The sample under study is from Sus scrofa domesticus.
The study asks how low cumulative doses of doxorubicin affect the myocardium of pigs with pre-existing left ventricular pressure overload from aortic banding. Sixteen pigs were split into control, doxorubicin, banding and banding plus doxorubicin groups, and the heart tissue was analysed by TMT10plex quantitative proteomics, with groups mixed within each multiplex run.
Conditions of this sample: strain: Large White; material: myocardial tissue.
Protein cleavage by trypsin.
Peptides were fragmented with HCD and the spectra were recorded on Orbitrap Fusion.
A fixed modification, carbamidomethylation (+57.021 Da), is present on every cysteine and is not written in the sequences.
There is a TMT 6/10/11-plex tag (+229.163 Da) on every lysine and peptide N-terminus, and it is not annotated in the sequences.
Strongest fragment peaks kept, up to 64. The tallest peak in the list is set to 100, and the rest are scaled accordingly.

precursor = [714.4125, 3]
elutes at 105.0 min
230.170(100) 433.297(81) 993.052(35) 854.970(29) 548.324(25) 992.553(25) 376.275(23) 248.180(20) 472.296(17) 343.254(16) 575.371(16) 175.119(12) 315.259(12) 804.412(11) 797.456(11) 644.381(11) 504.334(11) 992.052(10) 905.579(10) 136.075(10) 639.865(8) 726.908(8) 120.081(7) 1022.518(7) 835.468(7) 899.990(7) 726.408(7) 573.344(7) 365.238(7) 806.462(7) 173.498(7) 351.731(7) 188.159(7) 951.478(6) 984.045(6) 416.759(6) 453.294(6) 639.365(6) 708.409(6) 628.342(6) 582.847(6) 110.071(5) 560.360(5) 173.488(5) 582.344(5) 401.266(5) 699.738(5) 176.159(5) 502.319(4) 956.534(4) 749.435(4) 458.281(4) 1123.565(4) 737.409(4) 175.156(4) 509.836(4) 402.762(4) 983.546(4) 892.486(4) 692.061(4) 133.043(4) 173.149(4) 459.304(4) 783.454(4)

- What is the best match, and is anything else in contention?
  IETACFATIKDGK - 0.99

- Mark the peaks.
  imm F at 120.081, imm C(cam) at 133.043, tag ion at 230.170, a1 at 315.259, b1 at 343.254, y1 at 376.275, y2 at 433.297, y4(2+) at 453.294, b2 at 472.296, y5(2+) at 509.836, y3 at 548.324, y6(2+) at 560.360, b3 at 573.344, b4 at 644.381, precursor-H2O(3+) at 708.409, y9(2+) at 749.435, b10(2+) at 797.456, b5 at 804.412, y11(2+) at 835.468, b11(2+) at 854.970, y12(2+) at 899.990, y4 at 905.579, b6 at 951.478, b7 at 1022.518, b8 at 1123.565

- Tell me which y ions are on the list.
  y1, y2, y3, y4, y5, y6, y9, y11 and y12.

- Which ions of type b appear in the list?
  b1, b2, b3, b4, b5, b6, b7, b8, b10 and b11.